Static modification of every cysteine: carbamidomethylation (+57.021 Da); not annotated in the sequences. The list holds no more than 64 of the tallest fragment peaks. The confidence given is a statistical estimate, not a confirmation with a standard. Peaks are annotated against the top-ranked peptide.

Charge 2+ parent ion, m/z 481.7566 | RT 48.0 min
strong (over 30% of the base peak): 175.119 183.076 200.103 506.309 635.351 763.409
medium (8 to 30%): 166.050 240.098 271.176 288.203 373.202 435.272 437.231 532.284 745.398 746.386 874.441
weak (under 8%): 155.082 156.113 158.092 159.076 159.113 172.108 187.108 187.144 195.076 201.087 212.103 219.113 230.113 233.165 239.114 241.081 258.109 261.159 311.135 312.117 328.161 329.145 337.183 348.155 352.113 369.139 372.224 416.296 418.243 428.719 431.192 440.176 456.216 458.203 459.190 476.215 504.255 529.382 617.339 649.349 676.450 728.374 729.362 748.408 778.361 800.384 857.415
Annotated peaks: {"y1-NH3": 158.092, "a2": 172.108, "y1": 175.119, "b2-NH3": 183.076, "b2": 200.103, "internal EA": 201.087, "internal AF": 219.113, "internal QE-CO": 230.113, "internal FI-CO": 233.165, "internal QE-H2O": 240.098, "internal QE": 258.109, "internal FI": 261.159, "y2-NH3": 271.176, "y2": 288.203, "b3-NH3": 311.135, "b3": 328.161, "internal QEA": 329.145, "internal EAF": 348.155, "y6-H2O++": 373.202, "y3-NH3": 418.243, "y3": 435.272, "y7-H2O++": 437.231, "b4-NH3": 440.176, "internal QEAF": 476.215, "y4": 506.309, "y5-H2O": 617.339, "y5": 635.351, "y6-H2O": 745.398, "y6-NH3": 746.386, "y6": 763.409, "y7-NH3": 874.441}
Top hit: AQQEAFIR 99%
Theoretical neutral mass: 961.4981 Da | Error: +0.5 ppm | Share of listed intensity explained: 79% | Bond coverage: 6 of 7 | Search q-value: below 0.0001 | Protein match: Polyhydroxyalkanoate synthesis repressor PhaR (SPO1294, Q5LTW6) | Position in protein: 132-139 | Species: Ruegeria pomeroyi | Precursor neutral mass: 961.499 Da | Order not fixed by the main ion series: A1-Q2

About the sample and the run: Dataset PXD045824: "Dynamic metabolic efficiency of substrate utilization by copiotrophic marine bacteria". The study's record names Alteromonas macleodii and Ruegeria pomeroyi DSS-3. Conditions of this sample: strain: DSS-3; material: cells; medium: glucose + acetate. Peptides were produced with trypsin as the protease. MS instrument: Orbitrap Fusion.